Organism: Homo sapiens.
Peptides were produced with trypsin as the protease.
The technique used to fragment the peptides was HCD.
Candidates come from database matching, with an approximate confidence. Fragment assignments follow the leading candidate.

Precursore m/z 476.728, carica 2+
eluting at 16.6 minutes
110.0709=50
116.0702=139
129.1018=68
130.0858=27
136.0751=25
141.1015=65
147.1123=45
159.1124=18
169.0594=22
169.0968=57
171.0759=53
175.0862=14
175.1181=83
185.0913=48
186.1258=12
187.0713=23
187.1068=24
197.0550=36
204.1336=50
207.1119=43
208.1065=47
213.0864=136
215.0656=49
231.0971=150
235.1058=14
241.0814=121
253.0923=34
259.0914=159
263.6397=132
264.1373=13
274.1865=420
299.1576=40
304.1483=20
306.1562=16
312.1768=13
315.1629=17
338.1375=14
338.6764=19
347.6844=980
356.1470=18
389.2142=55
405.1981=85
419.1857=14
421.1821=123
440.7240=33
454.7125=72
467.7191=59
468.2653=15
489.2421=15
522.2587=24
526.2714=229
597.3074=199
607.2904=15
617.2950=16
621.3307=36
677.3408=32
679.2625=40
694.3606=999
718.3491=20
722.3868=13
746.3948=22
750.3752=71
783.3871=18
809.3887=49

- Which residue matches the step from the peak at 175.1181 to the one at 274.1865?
  The distance between the peaks is 99.0684, which fits the residue mass of valine (V), 99.0684.

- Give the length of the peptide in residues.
  Residue count: 8.

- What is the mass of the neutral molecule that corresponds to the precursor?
  The value is 951.441 Da, the product of (m/z − 1.00728) and 2.

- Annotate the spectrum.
  175.1181 = y1 +R, 274.1865 = y2 +V, 389.2142 = y3 +D, 526.2714 = y4 +H, 263.6397 = y4^2, 597.3074 = y5 +A, 299.1576 = y5^2, 694.3606 = y6 +P, 347.6844 = y6^2, 809.3887 = y7 +D, 405.1981 = y7^2, 259.0914 = b2 +(ac)-TD, 356.1470 = b3 +P, 679.2625 = b6 +AHD, 677.3408 = y6-17, 338.6764 = y6-18^2, 241.0814 = b2-18, 338.1375 = b3-18, 116.0702 = a1, 231.0971 = a2, 467.7191 = precursor-18^2, 141.1015 = int. PA-28, 169.0968 = int. PA, 185.0913 = int. DP-28, 213.0864 = int. DP, 253.0923 = int. HD, 306.1562 = int. PAH, 421.1821 = int. DPAH, 110.0709 = immonium H

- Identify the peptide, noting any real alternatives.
    (ac)-TDPAHDVR [0.99]